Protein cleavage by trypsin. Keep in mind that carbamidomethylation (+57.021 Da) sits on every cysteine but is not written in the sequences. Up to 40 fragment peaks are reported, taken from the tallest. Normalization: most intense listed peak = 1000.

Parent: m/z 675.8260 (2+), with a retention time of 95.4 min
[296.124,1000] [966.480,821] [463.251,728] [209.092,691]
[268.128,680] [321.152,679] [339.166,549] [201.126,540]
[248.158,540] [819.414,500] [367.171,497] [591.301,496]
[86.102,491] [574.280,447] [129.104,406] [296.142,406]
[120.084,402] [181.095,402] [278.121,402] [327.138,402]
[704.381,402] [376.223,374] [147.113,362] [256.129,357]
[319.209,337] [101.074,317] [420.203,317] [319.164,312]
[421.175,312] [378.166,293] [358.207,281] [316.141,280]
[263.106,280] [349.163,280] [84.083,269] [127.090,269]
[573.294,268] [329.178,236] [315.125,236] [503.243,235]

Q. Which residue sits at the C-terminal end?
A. Residue: lysine (K).

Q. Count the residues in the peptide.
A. The peptide is 13 residues long.

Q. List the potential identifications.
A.
  EPSAFDLQSGATK (0.99)

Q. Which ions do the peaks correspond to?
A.
120.084: Imm-F
147.113: y1
209.092: b2-H2O
248.158: y2
256.129: int PSA
296.124: b3-H2O
329.178: int LQS
358.207: y4-H2O
376.223: y4
463.251: y5
573.294: y6-H2O
574.280: y6-NH3
591.301: y6
704.381: y7
819.414: y8
966.480: y9

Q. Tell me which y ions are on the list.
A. y1, y2, y4, y5, y6, y7, y8 and y9.

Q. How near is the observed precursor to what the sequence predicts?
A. Calc. m/z 675.8304, error -6.6 ppm.